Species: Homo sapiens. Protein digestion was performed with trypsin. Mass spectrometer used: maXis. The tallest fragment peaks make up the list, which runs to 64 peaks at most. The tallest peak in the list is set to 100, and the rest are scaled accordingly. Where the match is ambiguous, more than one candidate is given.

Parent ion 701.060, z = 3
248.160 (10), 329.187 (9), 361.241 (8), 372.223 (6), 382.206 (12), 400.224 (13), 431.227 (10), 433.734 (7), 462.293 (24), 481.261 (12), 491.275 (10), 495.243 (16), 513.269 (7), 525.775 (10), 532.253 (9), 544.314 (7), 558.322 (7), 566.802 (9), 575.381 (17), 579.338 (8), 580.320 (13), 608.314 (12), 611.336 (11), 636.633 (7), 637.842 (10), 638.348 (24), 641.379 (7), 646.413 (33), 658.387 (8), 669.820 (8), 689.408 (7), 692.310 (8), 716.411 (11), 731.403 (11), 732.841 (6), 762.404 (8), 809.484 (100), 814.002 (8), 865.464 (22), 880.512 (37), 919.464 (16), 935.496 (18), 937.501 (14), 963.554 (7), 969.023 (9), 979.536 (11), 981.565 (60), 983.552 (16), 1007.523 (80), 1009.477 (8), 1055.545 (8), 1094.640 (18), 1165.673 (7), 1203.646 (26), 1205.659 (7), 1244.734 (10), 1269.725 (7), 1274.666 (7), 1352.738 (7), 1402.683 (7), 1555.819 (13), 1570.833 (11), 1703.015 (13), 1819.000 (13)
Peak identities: y2 248.160, y3 361.241, y4 462.293, y5 575.381, y6 646.413, y7 809.484, y8 880.512, y9 981.565, y9++ 491.275, y10 1094.640, y11 1165.673, b5 400.224, b10 865.464, b12 1007.523, b14++ 611.336, y9-H2O 963.554, y16-H2O 1570.833, b5-H2O 382.206, b14-H2O 1203.646, b15-H2O 1274.666, b15-H2O++ 637.842, b21-H2O++ 969.023, a5 372.223, a12 979.536
Candidate: ASAGLLGAH[Oxidation]AAAITAYALTLTK (0.70)
Neutral mass: 2100.158 Da